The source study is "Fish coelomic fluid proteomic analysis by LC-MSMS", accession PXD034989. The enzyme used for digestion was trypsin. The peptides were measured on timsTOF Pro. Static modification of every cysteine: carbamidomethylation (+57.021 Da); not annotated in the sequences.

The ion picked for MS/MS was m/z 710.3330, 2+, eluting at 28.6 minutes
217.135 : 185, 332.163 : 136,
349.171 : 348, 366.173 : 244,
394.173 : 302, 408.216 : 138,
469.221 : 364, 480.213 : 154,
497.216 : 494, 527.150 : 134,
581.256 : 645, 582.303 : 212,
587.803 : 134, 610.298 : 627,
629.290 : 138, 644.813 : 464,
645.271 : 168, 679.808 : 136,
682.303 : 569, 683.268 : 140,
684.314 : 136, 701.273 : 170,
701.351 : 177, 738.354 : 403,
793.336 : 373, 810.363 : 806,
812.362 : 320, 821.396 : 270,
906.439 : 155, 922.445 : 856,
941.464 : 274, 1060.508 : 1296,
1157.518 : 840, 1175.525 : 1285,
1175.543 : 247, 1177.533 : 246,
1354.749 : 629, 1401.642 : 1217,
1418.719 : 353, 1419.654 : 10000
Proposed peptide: MIDHLQTTMSDK
Posterior probability: 0.99
Modified residues: none | Chemical formula: C58H98N16O21S2 | Calculated mass: 1418.6534 Da | Matched intensity: 76%
Fragment ions:
ion	m/z
y3	349.171
y4	480.213
y5	581.256
y6	682.303
y7	810.363
y9	1060.508
y10	1175.543
y11(2+)	644.813
b4	497.216
b5	610.298
b6	738.354
y7-NH3	793.336
y10-H2O	1157.518
b7-H2O	821.396
b8-H2O	922.445
a2	217.135
a3	332.163
a4	469.221
a5	582.303
precursor	1419.654
internal-IDH	366.173